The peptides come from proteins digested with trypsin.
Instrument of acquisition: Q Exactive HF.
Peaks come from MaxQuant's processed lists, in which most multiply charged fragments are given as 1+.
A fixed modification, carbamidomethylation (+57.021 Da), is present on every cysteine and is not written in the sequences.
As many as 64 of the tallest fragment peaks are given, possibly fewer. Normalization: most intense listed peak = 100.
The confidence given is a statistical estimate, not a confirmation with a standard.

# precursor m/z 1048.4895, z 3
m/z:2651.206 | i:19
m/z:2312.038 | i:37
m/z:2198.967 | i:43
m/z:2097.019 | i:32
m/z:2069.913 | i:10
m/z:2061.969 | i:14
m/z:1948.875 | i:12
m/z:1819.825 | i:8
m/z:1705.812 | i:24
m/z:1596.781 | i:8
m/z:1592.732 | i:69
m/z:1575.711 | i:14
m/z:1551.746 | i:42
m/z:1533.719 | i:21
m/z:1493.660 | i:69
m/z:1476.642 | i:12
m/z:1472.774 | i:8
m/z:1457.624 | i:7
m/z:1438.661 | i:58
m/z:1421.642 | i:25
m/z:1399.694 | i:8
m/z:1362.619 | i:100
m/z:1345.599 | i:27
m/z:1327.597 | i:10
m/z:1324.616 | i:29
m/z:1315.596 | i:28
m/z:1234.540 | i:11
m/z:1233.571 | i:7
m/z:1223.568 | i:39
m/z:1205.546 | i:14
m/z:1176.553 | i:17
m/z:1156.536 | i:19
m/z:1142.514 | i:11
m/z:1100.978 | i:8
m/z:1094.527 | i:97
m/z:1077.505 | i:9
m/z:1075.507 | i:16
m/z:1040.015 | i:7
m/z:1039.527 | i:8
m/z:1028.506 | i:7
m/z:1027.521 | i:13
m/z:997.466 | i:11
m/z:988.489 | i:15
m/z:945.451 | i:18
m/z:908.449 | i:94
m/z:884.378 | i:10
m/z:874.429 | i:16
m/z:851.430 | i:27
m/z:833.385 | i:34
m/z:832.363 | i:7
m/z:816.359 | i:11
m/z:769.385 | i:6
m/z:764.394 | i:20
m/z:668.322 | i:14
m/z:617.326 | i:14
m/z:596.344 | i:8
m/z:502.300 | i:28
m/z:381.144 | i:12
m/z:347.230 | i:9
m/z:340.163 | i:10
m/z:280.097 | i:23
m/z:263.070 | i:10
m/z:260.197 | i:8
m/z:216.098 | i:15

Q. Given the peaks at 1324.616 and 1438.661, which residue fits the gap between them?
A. The separation is 114.045, consistent with asparagine (N) at residue mass 114.043.

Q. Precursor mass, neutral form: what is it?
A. 3142.447 Da = 3 × (m/z − 1.00728).

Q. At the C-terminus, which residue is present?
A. Lysine (K).

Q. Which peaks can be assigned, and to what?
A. 260.197 (y2 +LK), 502.300 (y4 +NQ), 617.326 (y5 +D), 764.394 (y6 +F), 851.430 (y7 +S), 908.449 (y8 +G), 1094.527 (y9 +W), 1223.568 (y10 +E), 1324.616 (y11 +T), 1438.661 (y12 +N), 1551.746 (y13 +I), 596.344 (b6), 874.429 (b8 +YD), 1075.507 (b10 +NS), 1176.553 (b11 +T), 1233.571 (b12 +G), 1362.619 (b13 +E), 1493.660 (b14 +M), 1592.732 (b15 +V), 1705.812 (b16 +I), 1077.505 (y9-NH3), 1421.642 (y12-NH3), 1345.599 (b13-NH3), 1476.642 (b14-NH3), 1575.711 (b15-NH3), 216.098 (int. NT)

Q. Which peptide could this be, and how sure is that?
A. KPLAGEYDNSTGEMVINTEWGSFDNQLK
Estimated confidence: 0.99
Not ruled out: n/a

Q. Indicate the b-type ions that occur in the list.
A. b6, b8, b10, b11, b12, b13, b14, b15 and b16.

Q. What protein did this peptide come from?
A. glucokinase (SMACR_01265, A0A8S8ZXR2), residues 451 to 478.